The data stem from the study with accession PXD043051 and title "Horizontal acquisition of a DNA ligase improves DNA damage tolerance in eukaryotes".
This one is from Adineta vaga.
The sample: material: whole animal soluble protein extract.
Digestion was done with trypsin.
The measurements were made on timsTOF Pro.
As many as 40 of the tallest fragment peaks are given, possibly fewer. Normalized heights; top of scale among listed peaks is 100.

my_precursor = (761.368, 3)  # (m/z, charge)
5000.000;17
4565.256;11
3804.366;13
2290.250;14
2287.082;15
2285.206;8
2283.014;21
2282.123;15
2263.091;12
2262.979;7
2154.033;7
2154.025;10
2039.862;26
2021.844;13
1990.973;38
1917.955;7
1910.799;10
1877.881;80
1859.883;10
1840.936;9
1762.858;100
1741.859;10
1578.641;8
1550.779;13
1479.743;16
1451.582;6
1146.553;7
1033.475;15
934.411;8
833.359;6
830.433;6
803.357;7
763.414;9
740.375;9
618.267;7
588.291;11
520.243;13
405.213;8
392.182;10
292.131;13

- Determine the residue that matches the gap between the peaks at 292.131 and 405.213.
  With a residue mass of 113.084, leucine or isoleucine (L/I) matches the gap of 113.082.

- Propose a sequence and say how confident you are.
  GAYIDPDAPVHIVTGSAGC(+57.02)PER
Confidence: confident, 99%

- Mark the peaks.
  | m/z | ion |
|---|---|
| 292.131 | b3 |
| 392.182 | internal YID |
| 405.213 | b4 |
| 520.243 | b5 |
| 618.267 | y5 |
| 740.375 | y14++ |
| 803.357 | b8 |
| 833.359 | y8 |
| 934.411 | y9 |
| 1033.475 | y10 |
| 1146.553 | y11 |
| 1479.743 | y14 |
| 1550.779 | y15 |
| 1762.858 | y17 |
| 1859.883 | y18-H2O |
| 1877.881 | y18 |
| 1990.973 | y19 |
| 2154.025 | y20 |

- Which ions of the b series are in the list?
  b3, b4, b5 and b8.

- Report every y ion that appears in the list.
  y5, y8, y9, y10, y11, y14, y15, y17, y18, y19 and y20.

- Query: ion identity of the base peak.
  m/z 1762.858: y17, the last 17 residues (PDAPVHIVTGSAGCPER), charge 1+.

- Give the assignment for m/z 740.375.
  m/z 740.375 represents y14++, namely the last 14 residues (PVHIVTGSAGCPER), charge 2+.